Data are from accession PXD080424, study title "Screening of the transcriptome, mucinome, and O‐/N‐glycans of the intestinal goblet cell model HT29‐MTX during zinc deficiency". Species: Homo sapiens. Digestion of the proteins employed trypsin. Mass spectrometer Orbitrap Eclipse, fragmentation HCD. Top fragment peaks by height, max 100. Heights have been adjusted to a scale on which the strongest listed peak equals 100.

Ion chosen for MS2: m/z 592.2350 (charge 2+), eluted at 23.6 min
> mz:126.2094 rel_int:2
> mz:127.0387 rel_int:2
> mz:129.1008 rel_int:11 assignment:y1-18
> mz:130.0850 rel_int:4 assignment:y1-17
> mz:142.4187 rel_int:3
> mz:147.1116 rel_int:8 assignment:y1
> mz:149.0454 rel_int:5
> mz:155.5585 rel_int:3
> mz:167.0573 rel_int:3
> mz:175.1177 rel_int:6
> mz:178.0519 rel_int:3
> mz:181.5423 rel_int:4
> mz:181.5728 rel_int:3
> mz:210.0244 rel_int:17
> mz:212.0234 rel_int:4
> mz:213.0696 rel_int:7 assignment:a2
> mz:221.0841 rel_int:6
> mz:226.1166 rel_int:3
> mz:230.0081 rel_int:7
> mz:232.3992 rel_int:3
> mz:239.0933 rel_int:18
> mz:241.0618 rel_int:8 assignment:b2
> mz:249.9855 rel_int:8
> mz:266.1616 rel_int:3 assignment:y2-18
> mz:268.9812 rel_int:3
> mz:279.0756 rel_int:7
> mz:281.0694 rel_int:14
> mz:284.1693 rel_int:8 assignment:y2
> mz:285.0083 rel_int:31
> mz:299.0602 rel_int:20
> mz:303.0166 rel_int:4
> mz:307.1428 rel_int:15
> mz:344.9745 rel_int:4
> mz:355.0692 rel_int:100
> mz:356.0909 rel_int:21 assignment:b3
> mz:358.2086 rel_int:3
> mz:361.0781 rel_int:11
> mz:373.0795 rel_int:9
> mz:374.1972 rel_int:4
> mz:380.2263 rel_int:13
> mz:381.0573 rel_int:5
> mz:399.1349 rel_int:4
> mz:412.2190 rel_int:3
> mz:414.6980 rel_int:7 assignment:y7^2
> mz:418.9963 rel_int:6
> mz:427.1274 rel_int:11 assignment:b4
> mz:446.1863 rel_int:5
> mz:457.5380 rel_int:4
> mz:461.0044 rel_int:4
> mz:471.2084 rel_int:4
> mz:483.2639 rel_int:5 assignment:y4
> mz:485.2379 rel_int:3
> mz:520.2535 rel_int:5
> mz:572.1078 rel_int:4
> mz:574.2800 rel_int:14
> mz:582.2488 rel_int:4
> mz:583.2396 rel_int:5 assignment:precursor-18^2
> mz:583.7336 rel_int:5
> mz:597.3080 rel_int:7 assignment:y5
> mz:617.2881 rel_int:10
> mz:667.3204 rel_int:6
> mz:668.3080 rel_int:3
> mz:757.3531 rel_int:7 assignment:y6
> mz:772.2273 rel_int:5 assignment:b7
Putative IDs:
1) C[+39.9949]PDAC[+57.0215]NAQHK [likely]